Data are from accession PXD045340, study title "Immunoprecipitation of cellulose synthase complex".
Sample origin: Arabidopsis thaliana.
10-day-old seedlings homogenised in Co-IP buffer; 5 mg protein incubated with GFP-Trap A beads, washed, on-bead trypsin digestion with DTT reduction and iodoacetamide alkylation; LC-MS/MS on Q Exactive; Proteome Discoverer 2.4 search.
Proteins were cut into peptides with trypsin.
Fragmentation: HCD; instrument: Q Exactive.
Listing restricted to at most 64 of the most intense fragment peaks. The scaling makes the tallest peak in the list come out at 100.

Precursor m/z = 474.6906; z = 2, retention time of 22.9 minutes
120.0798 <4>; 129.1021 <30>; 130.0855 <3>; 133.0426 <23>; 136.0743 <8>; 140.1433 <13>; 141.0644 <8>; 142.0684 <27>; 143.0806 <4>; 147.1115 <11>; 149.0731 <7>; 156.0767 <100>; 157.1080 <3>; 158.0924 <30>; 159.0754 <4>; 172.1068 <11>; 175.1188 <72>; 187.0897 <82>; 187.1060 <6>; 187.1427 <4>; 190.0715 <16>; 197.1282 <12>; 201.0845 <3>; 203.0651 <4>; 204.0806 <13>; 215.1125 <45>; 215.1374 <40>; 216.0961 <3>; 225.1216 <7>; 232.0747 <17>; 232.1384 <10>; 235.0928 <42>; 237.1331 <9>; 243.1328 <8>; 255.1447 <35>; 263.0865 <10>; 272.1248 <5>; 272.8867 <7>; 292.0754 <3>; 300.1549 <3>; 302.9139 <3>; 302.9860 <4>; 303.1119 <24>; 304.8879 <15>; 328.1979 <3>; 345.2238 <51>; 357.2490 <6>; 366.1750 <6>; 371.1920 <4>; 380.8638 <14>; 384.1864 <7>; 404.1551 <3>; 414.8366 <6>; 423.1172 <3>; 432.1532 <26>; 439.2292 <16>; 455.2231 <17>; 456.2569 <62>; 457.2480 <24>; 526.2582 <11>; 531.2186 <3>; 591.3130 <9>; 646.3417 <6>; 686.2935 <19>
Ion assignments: y1 at 156.0767 | y2 at 255.1447 | y3 at 384.1864 | y4 at 455.2231 | y5 at 526.2582 | y6 at 686.2935 | b2 at 263.0865 | b3 at 423.1172 | y2-H2O at 237.1331 | y3-H2O at 366.1750 | a2 at 235.0928 | internal AAE at 272.1248 | internal AEV at 300.1549 | internal C(+57.02)AA at 303.1119 | internal AAEV at 371.1920 | internal C(+57.02)AAE at 432.1532 | imm(C(cam)) at 133.0426
Possible identities:
- MMC(+57.02)AAEVH - 99%
Mods: carbamidomethylation on C3; Explained intensity: 32%; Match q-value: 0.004; Precursor neutral mass: 947.367 Da; Residues the ladder does not order: none